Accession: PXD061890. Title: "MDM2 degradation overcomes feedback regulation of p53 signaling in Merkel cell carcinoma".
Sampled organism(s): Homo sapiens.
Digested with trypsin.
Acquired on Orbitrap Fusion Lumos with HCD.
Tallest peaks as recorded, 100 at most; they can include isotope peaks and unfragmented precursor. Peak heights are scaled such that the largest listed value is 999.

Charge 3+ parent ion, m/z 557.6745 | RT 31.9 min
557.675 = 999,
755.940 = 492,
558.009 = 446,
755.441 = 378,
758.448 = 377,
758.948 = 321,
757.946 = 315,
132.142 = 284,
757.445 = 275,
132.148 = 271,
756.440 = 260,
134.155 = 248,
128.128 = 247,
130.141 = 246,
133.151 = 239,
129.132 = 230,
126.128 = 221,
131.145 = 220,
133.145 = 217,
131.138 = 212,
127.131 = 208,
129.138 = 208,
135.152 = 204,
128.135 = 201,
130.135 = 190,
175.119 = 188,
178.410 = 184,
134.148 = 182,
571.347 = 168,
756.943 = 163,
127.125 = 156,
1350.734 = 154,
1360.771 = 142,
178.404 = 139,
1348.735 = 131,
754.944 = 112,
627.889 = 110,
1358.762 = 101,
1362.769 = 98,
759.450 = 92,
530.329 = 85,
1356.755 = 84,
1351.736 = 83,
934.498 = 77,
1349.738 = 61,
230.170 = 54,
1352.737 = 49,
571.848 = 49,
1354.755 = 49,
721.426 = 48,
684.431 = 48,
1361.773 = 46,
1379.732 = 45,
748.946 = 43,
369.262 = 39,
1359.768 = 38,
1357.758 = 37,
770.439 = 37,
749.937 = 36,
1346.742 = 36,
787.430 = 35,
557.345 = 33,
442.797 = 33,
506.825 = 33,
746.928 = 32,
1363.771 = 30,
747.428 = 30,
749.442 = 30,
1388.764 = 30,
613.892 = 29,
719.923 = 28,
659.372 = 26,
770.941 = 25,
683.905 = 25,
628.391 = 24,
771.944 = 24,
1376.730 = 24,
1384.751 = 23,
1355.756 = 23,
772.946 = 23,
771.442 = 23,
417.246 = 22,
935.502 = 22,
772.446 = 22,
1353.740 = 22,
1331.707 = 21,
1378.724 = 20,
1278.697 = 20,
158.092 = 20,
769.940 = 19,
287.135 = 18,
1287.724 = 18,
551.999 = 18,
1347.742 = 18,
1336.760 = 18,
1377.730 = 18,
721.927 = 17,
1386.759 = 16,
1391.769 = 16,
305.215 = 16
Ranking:
1. [TMTpro]-K[TMTpro]FQEILER | 0.99
Modifications: a TMTpro tag on the N-terminus and a TMTpro tag on K1
Calculated monoisotopic mass: 1670.0012 Da
Error: +0.3 ppm
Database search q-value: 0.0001
Organism: Homo sapiens
Matched peaks:
- 126.128: tag reporter
- 127.125: tag reporter
- 127.131: tag reporter
- 128.128: tag reporter
- 128.135: tag reporter
- 129.132: tag reporter
- 129.138: tag reporter
- 130.135: tag reporter
- 130.141: tag reporter
- 131.138: tag reporter
- 131.145: tag reporter
- 132.142: tag reporter
- 132.148: tag reporter
- 133.145: tag reporter
- 133.151: tag reporter
- 134.148: tag reporter
- 134.155: tag reporter
- 135.152: tag reporter
- 158.092: y1-NH3
- 175.119: y1
- 287.135: y2-NH3
- 305.215: whole tag
- 369.262: b1++
- 417.246: y3
- 442.797: b2++
- 506.825: b3++
- 530.329: y4
- 551.999: precursor-NH3+++
- 557.675: precursor+++
- 558.009: precursor+++ isotope
- 571.347: b4++
- 571.848: b4++ isotope
- 627.889: b5++
- 628.391: b5++ isotope
- 659.372: y5
- 684.431: b6++
- 748.946: b7++
- 749.442: b7++ isotope
- 749.937: b7++ 2nd isotope
- 787.430: y6
- 934.498: y7
- 935.502: y7 isotope